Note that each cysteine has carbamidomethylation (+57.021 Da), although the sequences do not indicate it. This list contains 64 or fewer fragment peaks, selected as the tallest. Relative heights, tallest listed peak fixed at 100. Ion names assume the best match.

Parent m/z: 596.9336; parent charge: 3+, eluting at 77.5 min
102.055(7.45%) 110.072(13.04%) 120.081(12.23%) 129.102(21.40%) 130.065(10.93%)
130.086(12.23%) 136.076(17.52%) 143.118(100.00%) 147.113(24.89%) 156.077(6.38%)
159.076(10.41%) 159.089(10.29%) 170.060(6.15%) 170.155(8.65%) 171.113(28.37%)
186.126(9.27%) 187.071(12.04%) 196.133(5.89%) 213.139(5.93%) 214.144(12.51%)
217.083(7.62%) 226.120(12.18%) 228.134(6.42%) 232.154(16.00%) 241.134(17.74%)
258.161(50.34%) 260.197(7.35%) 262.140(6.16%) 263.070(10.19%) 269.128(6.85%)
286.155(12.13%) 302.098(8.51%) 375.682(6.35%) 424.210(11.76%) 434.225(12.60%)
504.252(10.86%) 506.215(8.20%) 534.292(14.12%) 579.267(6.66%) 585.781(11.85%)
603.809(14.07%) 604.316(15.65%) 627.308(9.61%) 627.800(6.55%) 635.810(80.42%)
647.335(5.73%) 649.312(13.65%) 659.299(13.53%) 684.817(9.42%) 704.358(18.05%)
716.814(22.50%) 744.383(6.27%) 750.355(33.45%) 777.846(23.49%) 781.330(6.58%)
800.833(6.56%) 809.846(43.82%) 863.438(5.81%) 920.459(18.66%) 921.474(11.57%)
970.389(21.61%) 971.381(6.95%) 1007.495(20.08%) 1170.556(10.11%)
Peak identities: y1 at 147.113 | y5 at 649.312 | y6 at 750.355 | y6 2+ at 375.682 | y7 at 863.438 | y8 at 920.459 | y9 at 1007.495 | y9 2+ at 504.252 | y10 at 1170.556 | y10 2+ at 585.781 | y11 2+ at 659.299 | y12 2+ at 716.814 | y13 2+ at 781.330 | y14 2+ at 809.846 | b2 at 171.113 | b3 at 228.134 | y1-H2O at 129.102 | y1-NH3 at 130.086 | y12-CH4SO 2+ at 684.817 | y14-CH4SO 2+ at 777.846 | y14-H2O 2+ at 800.833 | a2 at 143.118 | int. GE-CO at 159.076 | int. GE at 187.071 | int. TD at 217.083 | int. DM[+15.9949] at 263.070 | int. GED at 302.098 | immonium E at 102.055 | immonium Y at 136.076
Hits:
1. GLGEDM[+15.9949]YSGITDCARK [99%]
Mods: oxidation on M6; Theoretical neutral mass: 1787.7818 Da; Precursor error: -1.6 ppm; Protein: Mitochondrial glutamate carrier 2 (SLC25A18, Q9H1K4); Position in protein: 255-270; Organism: Homo sapiens; Observed mass: 1787.779 Da

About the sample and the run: Origin (species): Homo sapiens. Sample details: method: Q Exactive, LC-MS/MS. Peptides were generated by digestion with trypsin. These are HCD spectra.